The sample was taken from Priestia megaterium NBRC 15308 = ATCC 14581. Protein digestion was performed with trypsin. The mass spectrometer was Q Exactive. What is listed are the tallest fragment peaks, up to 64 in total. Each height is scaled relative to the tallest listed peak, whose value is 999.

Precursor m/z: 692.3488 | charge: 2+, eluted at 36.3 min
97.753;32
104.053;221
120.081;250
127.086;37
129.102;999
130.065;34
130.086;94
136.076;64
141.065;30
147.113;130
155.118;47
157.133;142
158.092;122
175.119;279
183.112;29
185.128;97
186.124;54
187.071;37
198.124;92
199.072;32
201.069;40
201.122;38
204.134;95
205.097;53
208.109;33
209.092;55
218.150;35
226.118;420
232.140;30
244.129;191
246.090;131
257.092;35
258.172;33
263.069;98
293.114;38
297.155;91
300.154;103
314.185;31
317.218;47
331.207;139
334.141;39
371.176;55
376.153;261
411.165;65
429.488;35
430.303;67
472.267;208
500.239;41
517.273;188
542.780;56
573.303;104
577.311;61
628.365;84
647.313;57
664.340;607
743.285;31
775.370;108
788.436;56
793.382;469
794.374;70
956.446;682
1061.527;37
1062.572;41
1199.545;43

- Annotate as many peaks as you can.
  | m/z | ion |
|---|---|
| 120.081 | immonium F |
| 136.076 | immonium Y |
| 157.133 | a2 |
| 158.092 | y1-17 |
| 175.119 | y1 |
| 185.128 | b2 |
| 187.071 | int AD |
| 205.097 | int FG |
| 232.140 | y2 |
| 244.129 | int DK |
| 293.114 | int YE |
| 300.154 | b3 |
| 314.185 | y3-17 |
| 331.207 | y3 |
| 334.141 | int EFG |
| 517.273 | y5 |
| 573.303 | b5-18 |
| 647.313 | y6-17 |
| 664.340 | y6 |
| 775.370 | y7-18 |
| 793.382 | y7 |
| 956.446 | y8 |

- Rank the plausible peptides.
  LADKYEFGEVGR
Probability: 0.99

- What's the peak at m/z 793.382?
  m/z 793.382: y7, the last 7 residues (EFGEVGR), charge 1+.

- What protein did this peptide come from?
  Valine--tRNA ligase (valS, A0A0B6APW8), residues 625 to 636.

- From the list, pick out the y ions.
  y1, y2, y3, y5, y6, y7 and y8.